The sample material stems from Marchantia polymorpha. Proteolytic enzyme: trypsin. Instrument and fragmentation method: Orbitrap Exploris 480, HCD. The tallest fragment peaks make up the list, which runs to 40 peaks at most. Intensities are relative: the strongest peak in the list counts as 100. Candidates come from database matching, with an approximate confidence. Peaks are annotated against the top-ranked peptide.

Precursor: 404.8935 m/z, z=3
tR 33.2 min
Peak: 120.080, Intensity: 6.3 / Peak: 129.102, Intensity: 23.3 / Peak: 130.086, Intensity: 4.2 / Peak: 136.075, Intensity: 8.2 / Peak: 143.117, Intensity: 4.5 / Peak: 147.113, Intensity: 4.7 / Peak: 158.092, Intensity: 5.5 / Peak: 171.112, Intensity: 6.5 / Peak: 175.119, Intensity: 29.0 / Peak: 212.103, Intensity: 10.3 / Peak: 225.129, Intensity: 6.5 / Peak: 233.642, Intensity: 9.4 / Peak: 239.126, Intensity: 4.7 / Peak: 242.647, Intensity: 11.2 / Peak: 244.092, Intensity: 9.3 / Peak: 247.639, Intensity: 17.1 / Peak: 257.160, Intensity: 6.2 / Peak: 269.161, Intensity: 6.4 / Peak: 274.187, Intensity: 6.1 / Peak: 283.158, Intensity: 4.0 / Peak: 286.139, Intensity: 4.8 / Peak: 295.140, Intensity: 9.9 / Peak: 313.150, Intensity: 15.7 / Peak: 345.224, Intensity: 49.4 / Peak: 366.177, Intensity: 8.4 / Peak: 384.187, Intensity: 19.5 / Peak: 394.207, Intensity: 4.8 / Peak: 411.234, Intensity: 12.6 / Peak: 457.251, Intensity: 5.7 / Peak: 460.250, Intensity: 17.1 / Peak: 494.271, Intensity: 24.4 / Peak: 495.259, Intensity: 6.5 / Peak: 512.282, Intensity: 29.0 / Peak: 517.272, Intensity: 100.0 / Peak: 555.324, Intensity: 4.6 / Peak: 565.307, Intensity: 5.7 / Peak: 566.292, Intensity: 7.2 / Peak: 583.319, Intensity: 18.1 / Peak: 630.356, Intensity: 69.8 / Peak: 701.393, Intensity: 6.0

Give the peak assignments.
143.117 (LG-CO internal) | 158.092 (y1-NH3) | 171.112 (LG internal) | 175.119 (y1) | 212.103 (PN internal) | 244.092 (GDA internal) | 247.639 (b5-H2O^2) | 257.160 (y2-NH3) | 274.187 (y2) | 283.158 (b6-H2O^2) | 286.139 (LGD internal) | 295.140 (PNT-H2O internal) | 313.150 (PNT internal) | 345.224 (y3) | 384.187 (APNT internal) | 394.207 (b4-NH3) | 411.234 (b4) | 460.250 (y4) | 494.271 (b5-H2O) | 495.259 (b5-NH3) | 512.282 (b5) | 517.272 (y5) | 555.324 (a6) | 565.307 (b6-H2O) | 566.292 (b6-NH3) | 583.319 (b6) | 630.356 (y6) | 701.393 (y7)

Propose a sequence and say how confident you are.
* KAPNTALGDAVR [very strong]

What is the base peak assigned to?
m/z 517.272 is y5: the last 5 residues (GDAVR), charge 1+.

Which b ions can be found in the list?
b4, b5 and b6.